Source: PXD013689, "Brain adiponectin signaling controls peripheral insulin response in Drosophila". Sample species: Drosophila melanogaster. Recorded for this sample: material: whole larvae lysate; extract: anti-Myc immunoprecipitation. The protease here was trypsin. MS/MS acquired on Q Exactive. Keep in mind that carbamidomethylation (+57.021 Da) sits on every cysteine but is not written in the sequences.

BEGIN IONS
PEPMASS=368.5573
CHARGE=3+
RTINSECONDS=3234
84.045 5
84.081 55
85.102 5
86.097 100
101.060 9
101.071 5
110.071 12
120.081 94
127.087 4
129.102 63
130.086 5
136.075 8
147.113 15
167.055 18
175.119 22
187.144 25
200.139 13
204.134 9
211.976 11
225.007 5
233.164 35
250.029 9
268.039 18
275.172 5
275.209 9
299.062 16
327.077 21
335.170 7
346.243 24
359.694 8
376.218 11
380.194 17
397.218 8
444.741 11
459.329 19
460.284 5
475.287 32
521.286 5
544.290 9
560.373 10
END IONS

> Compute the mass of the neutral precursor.
Taking the proton mass 1.00728 off the m/z and then multiplying by 3 gives 1102.650 Da.

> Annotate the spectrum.
147.113 is y1, 275.209 is y2, 346.243 is y3, 459.329 is y4, 560.373 is y5, 397.218 is b4, 544.290 is b5, 129.102 is y1-18, 130.086 is y1-17, 380.194 is b4-17, 200.139 is AK internal, 84.081 is imm(K-17), 86.097 is imm(L/I), 120.081 is imm(F)

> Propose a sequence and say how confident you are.
  KGPNFTIAKK, 99%

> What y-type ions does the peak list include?
y1, y2, y3, y4 and y5.